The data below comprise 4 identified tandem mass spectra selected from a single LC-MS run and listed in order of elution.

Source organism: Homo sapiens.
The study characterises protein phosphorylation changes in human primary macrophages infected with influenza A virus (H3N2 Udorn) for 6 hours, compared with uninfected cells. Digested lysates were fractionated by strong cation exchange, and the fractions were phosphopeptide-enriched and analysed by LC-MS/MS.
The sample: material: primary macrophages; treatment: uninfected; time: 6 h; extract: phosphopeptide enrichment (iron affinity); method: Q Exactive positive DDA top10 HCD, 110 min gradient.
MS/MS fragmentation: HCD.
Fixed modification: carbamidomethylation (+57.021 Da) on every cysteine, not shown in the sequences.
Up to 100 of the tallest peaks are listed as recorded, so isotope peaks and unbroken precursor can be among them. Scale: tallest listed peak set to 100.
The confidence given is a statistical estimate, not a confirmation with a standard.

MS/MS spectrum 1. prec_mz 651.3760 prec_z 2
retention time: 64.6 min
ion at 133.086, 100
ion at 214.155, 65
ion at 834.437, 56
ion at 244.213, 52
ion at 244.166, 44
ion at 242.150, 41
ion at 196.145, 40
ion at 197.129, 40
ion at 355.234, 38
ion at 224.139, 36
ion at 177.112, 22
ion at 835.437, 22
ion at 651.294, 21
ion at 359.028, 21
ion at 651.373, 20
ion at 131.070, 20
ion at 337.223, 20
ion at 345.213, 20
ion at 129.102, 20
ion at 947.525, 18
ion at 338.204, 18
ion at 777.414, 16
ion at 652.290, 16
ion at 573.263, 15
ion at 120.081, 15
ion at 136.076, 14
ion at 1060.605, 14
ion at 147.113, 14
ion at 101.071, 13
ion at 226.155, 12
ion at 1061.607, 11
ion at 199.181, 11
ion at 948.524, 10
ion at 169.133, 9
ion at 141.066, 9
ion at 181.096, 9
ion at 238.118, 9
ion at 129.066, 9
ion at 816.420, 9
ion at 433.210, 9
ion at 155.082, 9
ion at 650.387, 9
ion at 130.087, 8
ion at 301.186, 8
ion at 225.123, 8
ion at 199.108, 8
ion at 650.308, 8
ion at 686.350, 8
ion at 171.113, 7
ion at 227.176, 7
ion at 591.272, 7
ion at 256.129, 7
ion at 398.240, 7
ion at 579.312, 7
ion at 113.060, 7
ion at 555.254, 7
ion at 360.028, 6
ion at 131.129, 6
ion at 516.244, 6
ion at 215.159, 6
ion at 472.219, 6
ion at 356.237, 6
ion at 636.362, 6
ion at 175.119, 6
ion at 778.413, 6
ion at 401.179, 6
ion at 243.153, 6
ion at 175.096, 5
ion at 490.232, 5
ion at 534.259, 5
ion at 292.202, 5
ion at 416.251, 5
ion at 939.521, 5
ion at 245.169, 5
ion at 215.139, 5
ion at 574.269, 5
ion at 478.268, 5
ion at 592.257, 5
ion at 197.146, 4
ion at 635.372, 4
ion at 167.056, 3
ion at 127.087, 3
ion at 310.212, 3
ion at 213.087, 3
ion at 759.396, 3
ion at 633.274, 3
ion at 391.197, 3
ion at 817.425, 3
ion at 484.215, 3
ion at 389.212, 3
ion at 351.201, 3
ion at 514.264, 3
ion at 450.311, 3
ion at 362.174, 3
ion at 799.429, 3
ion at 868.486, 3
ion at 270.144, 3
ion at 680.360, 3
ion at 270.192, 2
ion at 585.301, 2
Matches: {"QLLLGPTYATPK": 0.99}
Modified residues: none
Precursor mass error: -1.3 ppm
Intensity explained: 56%
Assignments: [(147.113, "y1"), (244.166, "y2"), (345.213, "y3"), (416.251, "y4"), (579.312, "y5"), (680.360, "y6"), (777.414, "y7"), (389.212, "y7^2"), (834.437, "y8"), (947.525, "y9"), (1060.605, "y10"), (242.150, "b2"), (355.234, "b3"), (129.102, "y1-H2O"), (130.087, "y1-NH3"), (226.155, "y2-H2O"), (398.240, "y4-H2O"), (816.420, "y8-H2O"), (224.139, "b2-H2O"), (225.123, "b2-NH3"), (337.223, "b3-H2O"), (338.204, "b3-NH3"), (450.311, "b4-H2O"), (868.486, "b8-H2O"), (939.521, "b9-H2O"), (101.071, "a1"), (214.155, "a2"), (651.373, "prec^2"), (127.087, "internal GP-CO"), (155.082, "internal GP"), (171.113, "internal LG"), (181.096, "internal PT-H2O"), (199.108, "internal PT"), (199.181, "internal LL-CO"), (227.176, "internal LL"), (238.118, "internal GPT-H2O"), (256.129, "internal GPT"), (270.144, "internal ATP"), (362.174, "internal PTY"), (433.210, "internal PTYA"), (534.259, "internal PTYAT"), (136.076, "imm. Y"), (215.159, "a2 13C"), (243.153, "b2 13C"), (245.169, "y2 13C"), (356.237, "b3 13C"), (778.413, "y7 13C"), (817.425, "y8-H2O 13C"), (835.437, "y8 13C"), (948.524, "y9 13C"), (1061.607, "y10 13C")]

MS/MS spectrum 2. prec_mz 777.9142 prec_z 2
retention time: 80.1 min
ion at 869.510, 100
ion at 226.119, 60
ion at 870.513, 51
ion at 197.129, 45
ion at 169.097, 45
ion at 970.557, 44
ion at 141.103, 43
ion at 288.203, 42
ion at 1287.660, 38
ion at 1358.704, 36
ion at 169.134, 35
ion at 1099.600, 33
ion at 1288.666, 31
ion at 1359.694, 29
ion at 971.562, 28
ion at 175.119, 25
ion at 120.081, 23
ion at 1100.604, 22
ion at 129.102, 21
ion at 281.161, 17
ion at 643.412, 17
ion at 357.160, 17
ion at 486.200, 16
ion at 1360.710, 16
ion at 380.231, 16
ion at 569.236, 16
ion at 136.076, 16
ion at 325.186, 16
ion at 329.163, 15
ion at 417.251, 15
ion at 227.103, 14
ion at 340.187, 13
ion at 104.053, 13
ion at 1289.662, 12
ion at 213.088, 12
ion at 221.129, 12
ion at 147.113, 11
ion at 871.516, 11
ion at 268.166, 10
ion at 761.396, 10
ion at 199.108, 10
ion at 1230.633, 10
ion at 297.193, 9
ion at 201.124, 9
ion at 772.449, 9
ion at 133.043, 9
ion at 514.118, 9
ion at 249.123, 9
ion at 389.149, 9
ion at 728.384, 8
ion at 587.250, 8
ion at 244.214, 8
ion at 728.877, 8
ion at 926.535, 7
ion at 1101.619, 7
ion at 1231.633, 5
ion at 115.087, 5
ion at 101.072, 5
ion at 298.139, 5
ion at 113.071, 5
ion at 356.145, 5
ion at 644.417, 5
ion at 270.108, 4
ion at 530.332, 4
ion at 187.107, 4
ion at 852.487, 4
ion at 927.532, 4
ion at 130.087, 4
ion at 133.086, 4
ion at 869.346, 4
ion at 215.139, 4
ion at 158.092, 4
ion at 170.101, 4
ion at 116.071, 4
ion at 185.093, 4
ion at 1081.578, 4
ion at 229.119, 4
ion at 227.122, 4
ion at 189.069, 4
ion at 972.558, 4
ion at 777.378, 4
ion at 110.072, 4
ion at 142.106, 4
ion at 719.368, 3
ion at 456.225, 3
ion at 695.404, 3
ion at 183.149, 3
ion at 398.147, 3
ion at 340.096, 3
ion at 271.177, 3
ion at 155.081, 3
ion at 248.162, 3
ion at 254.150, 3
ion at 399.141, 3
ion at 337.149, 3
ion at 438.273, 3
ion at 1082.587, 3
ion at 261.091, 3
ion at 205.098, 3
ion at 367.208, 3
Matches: {"VPAGMETPELIELR": 0.99}
Modified residues: none
Precursor mass error: +1.0 ppm
Intensity explained: 71%
Assignments: [(175.119, "y1"), (288.203, "y2"), (417.251, "y3"), (530.332, "y4"), (643.412, "y5"), (772.449, "y6"), (869.510, "y7"), (970.557, "y8"), (1099.600, "y9"), (1230.633, "y10"), (1287.660, "y11"), (1358.704, "y12"), (728.384, "y13^2"), (197.129, "b2"), (268.166, "b3"), (325.186, "b4"), (456.225, "b5"), (158.092, "y1-NH3"), (271.177, "y2-NH3"), (852.487, "y7-NH3"), (1081.578, "y9-H2O"), (719.368, "y13-H2O^2"), (169.134, "a2"), (297.193, "a4"), (141.103, "internal PA-CO"), (169.097, "internal PA"), (189.069, "internal GM"), (199.108, "internal TP"), (226.119, "internal PAG"), (227.103, "internal PE"), (261.091, "internal ME"), (340.187, "internal PEL"), (357.160, "internal PAGM"), (389.149, "internal AGME"), (486.200, "internal PAGME"), (587.250, "internal PAGMET"), (104.053, "imm. M"), (142.106, "internal PA-CO 13C"), (170.101, "internal PA 13C"), (227.122, "internal PAG 13C"), (644.417, "y5 13C"), (870.513, "y7 13C"), (871.516, "y7 13C2"), (971.562, "y8 13C"), (972.558, "y8 13C2"), (1082.587, "y9-H2O 13C"), (1100.604, "y9 13C"), (1231.633, "y10 13C"), (1288.666, "y11 13C"), (1289.662, "y11 13C2")]

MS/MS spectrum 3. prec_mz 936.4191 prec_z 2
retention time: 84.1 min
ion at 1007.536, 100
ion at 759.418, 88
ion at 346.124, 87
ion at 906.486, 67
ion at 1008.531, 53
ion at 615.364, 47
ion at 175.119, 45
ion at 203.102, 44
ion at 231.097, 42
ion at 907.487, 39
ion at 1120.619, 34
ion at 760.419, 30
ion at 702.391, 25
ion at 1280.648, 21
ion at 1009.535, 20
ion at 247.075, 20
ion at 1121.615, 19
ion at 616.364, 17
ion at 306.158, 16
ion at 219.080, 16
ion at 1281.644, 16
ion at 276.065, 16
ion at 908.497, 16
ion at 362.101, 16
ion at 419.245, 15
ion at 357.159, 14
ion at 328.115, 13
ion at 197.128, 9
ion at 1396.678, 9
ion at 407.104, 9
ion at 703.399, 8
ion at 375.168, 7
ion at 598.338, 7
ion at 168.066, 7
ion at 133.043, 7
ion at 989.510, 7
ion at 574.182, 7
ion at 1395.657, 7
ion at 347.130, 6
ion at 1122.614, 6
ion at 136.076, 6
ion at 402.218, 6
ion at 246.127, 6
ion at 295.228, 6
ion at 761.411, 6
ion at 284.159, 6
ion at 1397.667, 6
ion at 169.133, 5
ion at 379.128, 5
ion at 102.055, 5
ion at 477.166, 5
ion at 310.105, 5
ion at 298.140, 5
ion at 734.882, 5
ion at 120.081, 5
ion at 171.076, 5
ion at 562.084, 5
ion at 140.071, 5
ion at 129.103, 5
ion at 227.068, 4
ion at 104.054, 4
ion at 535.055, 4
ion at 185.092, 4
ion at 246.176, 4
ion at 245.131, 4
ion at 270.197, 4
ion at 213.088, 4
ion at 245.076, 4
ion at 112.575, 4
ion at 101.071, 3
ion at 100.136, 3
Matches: {"TEDMDCLTFGSPVLMR": 0.99}
Modified residues: only the fixed ones
Precursor mass error: -1.4 ppm
Intensity explained: 91%
Assignments: [(175.119, "y1"), (306.158, "y2"), (419.245, "y3"), (615.364, "y5"), (702.391, "y6"), (759.418, "y7"), (906.486, "y8"), (1007.536, "y9"), (1120.619, "y10"), (1280.648, "y11"), (1395.657, "y12"), (231.097, "b2"), (346.124, "b3"), (477.166, "b4"), (402.218, "y3-NH3"), (598.338, "y5-NH3"), (989.510, "y9-H2O"), (213.088, "b2-H2O"), (328.115, "b3-H2O"), (574.182, "b5-H2O"), (203.102, "a2"), (169.133, "internal PV-CO"), (185.092, "internal SP"), (197.128, "internal PV"), (219.080, "internal DM-CO"), (227.068, "internal ED-H2O"), (245.076, "internal ED"), (245.131, "internal LM"), (247.075, "internal DM"), (276.065, "internal DC"), (284.159, "internal SPV"), (357.159, "internal CLT-H2O"), (362.101, "internal DMD"), (375.168, "internal CLT"), (407.104, "internal MDC"), (102.055, "imm. E"), (104.054, "imm. M"), (120.081, "imm. F"), (133.043, "imm. C(cam)"), (347.130, "b3 13C"), (616.364, "y5 13C"), (703.399, "y6 13C"), (760.419, "y7 13C"), (907.487, "y8 13C"), (908.497, "y8 13C2"), (1008.531, "y9 13C"), (1009.535, "y9 13C2"), (1121.615, "y10 13C"), (1122.614, "y10 13C2"), (1281.644, "y11 13C")]

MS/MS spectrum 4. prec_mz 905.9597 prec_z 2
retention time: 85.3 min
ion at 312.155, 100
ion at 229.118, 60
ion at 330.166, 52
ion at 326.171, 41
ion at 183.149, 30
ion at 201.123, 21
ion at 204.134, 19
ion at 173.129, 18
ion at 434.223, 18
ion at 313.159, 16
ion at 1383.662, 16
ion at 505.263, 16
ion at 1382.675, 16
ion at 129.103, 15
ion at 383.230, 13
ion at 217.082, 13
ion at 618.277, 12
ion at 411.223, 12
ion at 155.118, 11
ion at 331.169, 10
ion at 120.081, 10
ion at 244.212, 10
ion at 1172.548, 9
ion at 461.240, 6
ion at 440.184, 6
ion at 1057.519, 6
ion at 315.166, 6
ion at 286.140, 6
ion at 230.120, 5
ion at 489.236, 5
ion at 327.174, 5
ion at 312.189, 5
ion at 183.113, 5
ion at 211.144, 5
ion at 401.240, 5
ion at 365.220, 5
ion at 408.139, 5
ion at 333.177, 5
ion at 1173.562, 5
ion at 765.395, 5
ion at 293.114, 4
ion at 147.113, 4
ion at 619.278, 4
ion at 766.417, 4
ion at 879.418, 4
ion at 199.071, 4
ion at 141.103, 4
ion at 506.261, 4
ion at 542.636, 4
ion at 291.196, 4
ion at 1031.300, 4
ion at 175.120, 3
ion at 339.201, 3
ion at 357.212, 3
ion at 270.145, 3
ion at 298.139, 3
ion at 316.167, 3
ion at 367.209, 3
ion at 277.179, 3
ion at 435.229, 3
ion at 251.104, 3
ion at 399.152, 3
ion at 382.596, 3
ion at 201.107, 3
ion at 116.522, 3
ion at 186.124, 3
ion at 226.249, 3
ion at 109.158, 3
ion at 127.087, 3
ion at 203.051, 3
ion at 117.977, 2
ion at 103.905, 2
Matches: {"LDTVPLDYEFLATEGK": 0.99}
Modified residues: none
Precursor mass error: +0.7 ppm
Intensity explained: 75%
Assignments: [(147.113, "y1"), (204.134, "y2"), (333.177, "y3"), (434.223, "y4"), (505.263, "y5"), (1057.519, "y9"), (1172.548, "y10"), (1382.675, "y12"), (229.118, "b2"), (330.166, "b3"), (129.103, "y1-H2O"), (186.124, "y2-H2O"), (315.166, "y3-H2O"), (312.155, "b3-H2O"), (411.223, "b4-H2O"), (201.123, "a2"), (183.149, "internal PL-CO"), (199.071, "internal DT-H2O"), (211.144, "internal PL"), (217.082, "internal DT"), (293.114, "internal YE"), (326.171, "internal PLD"), (408.139, "internal DYE"), (440.184, "internal YEF"), (461.240, "internal EFLA"), (489.236, "internal PLDY"), (618.277, "internal PLDYE"), (120.081, "imm. F"), (230.120, "b2 13C"), (313.159, "b3-H2O 13C"), (327.174, "internal PLD 13C"), (331.169, "b3 13C"), (435.229, "y4 13C"), (619.278, "internal PLDYE 13C"), (1173.562, "y10 13C")]